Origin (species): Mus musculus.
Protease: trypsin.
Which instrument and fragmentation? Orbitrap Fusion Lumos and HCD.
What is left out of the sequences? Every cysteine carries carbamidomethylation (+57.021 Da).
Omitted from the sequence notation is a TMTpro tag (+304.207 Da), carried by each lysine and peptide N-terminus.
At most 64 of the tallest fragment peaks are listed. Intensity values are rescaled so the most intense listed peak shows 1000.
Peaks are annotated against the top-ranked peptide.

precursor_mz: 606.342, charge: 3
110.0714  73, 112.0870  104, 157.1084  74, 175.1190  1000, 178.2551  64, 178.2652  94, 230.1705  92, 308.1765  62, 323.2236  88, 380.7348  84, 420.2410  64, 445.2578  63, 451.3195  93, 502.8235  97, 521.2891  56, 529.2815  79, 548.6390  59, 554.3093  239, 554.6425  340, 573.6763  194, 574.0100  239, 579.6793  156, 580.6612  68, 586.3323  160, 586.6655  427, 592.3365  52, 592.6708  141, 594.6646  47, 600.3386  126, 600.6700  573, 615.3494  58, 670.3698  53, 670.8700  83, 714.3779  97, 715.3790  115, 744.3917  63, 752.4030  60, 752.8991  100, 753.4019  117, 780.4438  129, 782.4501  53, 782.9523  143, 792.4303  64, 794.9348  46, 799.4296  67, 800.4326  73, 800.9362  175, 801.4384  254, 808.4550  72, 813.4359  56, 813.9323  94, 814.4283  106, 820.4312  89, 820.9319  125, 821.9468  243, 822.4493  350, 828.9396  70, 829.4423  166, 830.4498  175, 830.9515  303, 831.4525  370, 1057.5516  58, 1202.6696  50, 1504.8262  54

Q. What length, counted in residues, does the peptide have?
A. It contains 12 residues.

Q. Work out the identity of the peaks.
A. 175.1190 [y1 +R] | 615.3494 [y4 +HFR] | 308.1765 [y4++] | 744.3917 [y5 +E] | 1057.5516 [y8 +EAI] | 529.2815 [y8++] | 323.2236 [b3++ +AIR] | 380.7348 [b4++ +D] | 445.2578 [b5++ +E] | 1202.6696 [b8 +AIE] | 670.3698 [b9++ +H] | 821.9468 [b11++ +FR] | 157.1084 [y1-H2O] | 420.2410 [y6-H2O++] | 813.4359 [b11-NH3++] | 600.3386 [parent-H2O+++] | 600.6700 [parent-NH3+++] | 110.0714 [H immonium] | 112.0870 [R-NH3 immonium] | 670.8700 [b9++ 13C] | 813.9323 [b11-NH3++ 13C] | 814.4283 [b11-NH3++ 13C2] | 822.4493 [b11++ 13C]

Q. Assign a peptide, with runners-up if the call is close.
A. AIRDEAIEHFRR, 99%

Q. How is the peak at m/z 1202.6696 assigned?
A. The peak at m/z 1202.6696 is b8: the first 8 residues (AIRDEAIE), charge 1+.